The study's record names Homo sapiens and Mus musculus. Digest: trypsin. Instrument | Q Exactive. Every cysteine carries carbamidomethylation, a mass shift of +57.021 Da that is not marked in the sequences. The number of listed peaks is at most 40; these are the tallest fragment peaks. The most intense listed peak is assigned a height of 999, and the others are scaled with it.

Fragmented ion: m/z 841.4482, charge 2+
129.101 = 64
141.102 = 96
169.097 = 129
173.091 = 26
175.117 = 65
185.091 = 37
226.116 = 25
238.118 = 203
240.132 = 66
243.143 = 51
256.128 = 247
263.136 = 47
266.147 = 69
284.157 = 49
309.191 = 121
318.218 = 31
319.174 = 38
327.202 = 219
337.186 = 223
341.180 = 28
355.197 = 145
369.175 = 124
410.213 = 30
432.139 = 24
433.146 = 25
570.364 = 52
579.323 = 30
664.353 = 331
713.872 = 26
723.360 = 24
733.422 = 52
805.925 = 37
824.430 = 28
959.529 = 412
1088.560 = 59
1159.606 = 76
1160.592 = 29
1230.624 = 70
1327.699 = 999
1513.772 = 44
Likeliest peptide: APSVPAAEPEYPKGIR
ID confidence: 99%
Competing matches: nothing close
Modifications: none
Formula: C76H120N20O23
Calculated mass: 1680.8835 Da
Precursor error: -1.0 ppm
Explained intensity: 87%
Backbone bonds with an ion: 11 of 15
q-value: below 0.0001
Source protein: Adenylate kinase 2, mitochondrial (AK2, P54819)
Residues: 2-17
Neutral mass: 1680.882 Da
Residues whose order the peaks leave open: P9-E10, P12-I15
Matched peaks:
a(2)	141.10
b(2)	169.10
y(1)	175.12
internal-PS	185.09
b(3)-H2O	238.12
internal-PAA	240.13
b(3)	256.13
internal-PSV-H2O	266.15
internal-PSV	284.16
a(4)	327.20
b(4)-H2O	337.19
b(4)	355.20
internal-PAAE	369.18
y(5)	570.36
y(12)²⁺	664.35
y(13)²⁺	713.87
b(8)	723.36
y(6)	733.42
y(15)²⁺	805.93
y(8)	959.53
y(9)	1088.56
y(10)	1159.61
y(11)	1230.62
y(12)	1327.70
y(14)	1513.77